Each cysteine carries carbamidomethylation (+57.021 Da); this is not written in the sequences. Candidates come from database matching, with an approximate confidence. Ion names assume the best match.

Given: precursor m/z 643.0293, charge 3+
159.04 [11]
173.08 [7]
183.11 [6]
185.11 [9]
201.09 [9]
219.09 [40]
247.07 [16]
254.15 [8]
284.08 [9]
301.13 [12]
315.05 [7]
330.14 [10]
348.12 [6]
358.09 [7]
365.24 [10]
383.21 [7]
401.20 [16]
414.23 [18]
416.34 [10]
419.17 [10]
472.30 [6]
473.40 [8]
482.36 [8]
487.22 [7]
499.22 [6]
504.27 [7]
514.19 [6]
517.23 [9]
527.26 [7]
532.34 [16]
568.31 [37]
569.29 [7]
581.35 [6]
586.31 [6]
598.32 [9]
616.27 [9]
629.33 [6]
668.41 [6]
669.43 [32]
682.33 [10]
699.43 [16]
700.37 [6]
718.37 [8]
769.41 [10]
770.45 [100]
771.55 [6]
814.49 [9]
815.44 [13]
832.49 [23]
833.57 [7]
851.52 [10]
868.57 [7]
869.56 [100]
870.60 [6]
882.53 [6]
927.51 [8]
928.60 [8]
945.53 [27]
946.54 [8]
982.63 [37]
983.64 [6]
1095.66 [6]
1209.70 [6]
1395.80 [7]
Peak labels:
254.15	y2 +VK(+8)
383.21	y3 +E
568.31	y5 +GQ
669.43	y6 +T
770.45	y7 +T
869.56	y8 +V
982.63	y9 +L
1095.66	y10 +L
1209.70	y11 +N
1395.80	y12 +W
247.07	b2 +FV
348.12	b3 +T
419.17	b4 +A
532.34	b5 +I
718.37	b6 +W
832.49	b7 +N
945.53	b8 +L
473.40	b8++
365.24	y3-H2O
851.52	y8-H2O
330.14	b3-H2O
401.20	b4-H2O
814.49	b7-H2O
815.44	b7-NH3
927.51	b8-H2O
219.09	a2
159.04	W immonium
569.29	y5 M+1
771.55	y7 M+1
833.57	b7 M+1
870.60	y8 M+1
946.54	b8 M+1
983.64	y9 M+1
Peptide call: FVTAIWNLLVTTGQEVK(+8)
How sure: very strong
Runners-up: n/a
Modifications: a heavy SILAC label on K17; Monoisotopic mass: 1926.0706 Da; Matched intensity: 71%; Backbone bonds with an ion: 13 of 16; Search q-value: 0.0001; Residues whose order the peaks leave open: F1-V2, G13-Q14, V16-K17

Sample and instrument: The sample analysed here came from Homo sapiens. Sample details: strain: HEK293 Flp-In T-REx; material: whole cell lysate; medium: SILAC DMEM high glucose with 10% dialyzed FBS; time: 72 h after siRNA transfection; silac mix: TRABD siRNA versus non-targeting siRNA. The peptides come from proteins digested with trypsin. The instrument was Orbitrap Ascend, and the fragmentation method was HCD. The fragment scans are low resolution (about ±0.5 m/z).